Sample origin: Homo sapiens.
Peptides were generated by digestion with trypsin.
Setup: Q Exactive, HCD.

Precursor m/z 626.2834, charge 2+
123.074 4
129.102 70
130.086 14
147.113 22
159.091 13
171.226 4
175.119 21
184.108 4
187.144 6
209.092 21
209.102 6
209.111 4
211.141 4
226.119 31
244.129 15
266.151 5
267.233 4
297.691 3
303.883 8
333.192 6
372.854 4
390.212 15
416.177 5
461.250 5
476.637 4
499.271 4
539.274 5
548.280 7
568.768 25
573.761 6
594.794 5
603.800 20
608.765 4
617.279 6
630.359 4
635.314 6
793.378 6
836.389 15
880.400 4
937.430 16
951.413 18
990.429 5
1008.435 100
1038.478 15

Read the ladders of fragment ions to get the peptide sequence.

The precursor at m/z 626.2834, charge 2+, has a neutral mass of 1250.552 Da.

From a start of water plus a proton (19.018), the y ions read from the C-terminal end:
y1 147.113: +128.095 = K
y2 333.192: +186.079 = W
y3 390.212: +57.020 = G
y4 461.250: +71.038 = A
y5 548.280: +87.030 = S
y6 635.314: +87.034 = S
y8 836.389: +201.075 = perhaps N + S (order unknown)
y9 951.413: +115.024 = D
y10 1008.435: +57.022 = G
Last y ion to whole peptide (MH+): 243.12 = perhaps D + K, or R + S (order unknown)

The b-ion series, read from the N-terminus, with a start of 1.007 (one proton):
b2 244.129: +243.122 = perhaps D + K, or R + S (order unknown)
b4 416.177: +172.048 = perhaps D + G (order unknown)

Together the steps give {243.122}GD{201.075}SSAGWK, with each open stretch written as its mass.

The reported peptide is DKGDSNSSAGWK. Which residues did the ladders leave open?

243.122 Da is DK, whose residues add up to 243.122.
201.075 Da is SN, whose residues add up to 201.075.
Whole peptide: calculated 1250.553 Da, measured 1250.552.

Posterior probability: 0.99
Peak assignments:
mz,ion
147.11,y1
333.19,y2
390.21,y3
461.25,y4
548.28,y5
635.31,y6
836.39,y8
951.41,y9
1008.44,y10
568.77,y11++
244.13,b2
416.18,b4
129.10,y1-H2O
130.09,y1-NH3
990.43,y10-H2O
226.12,b2-H2O
617.28,precursor-H2O++
159.09,imm. W